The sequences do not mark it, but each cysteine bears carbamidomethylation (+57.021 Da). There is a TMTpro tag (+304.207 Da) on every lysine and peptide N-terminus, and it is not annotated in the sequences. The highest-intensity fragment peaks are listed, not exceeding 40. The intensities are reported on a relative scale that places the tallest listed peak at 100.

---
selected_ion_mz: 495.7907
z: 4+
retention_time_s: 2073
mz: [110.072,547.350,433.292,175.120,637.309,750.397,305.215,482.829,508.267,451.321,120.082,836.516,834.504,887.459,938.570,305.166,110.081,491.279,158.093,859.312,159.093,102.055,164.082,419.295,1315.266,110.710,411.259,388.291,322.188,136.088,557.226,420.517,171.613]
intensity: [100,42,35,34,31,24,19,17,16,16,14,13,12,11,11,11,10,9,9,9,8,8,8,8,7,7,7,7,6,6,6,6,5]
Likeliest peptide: QKVEHIEWFR
Confidence: 99%
Formula: C80[13C]14H144N20[15N]4O22; Calculated monoisotopic mass: 1979.1238 Da; Matched intensity: 74%; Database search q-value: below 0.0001; Measured neutral mass: 1979.134 Da; Stretches of unproven order: Q1-K2
Fragment annotation:
  175.12 y(1)
  322.19 y(2)
  508.27 y(3)
  637.31 y(4)
  750.40 y(5)
  887.46 y(6)
  433.29 b(2)^2
  482.83 b(3)^2
  547.35 b(4)^2
  158.09 y(1)-NH3
  305.17 y(2)-NH3
  491.28 parent-H2O^4
  102.06 imm(E)
  110.07 imm(H)
  120.08 imm(F)
  159.09 imm(W)
  305.22 tag ion

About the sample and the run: Source species: Mus musculus. Sample conditions: material: medial prefrontal cortex. Digestion of the proteins employed trypsin. The mass spectrometer used for acquisition was Orbitrap Fusion Lumos.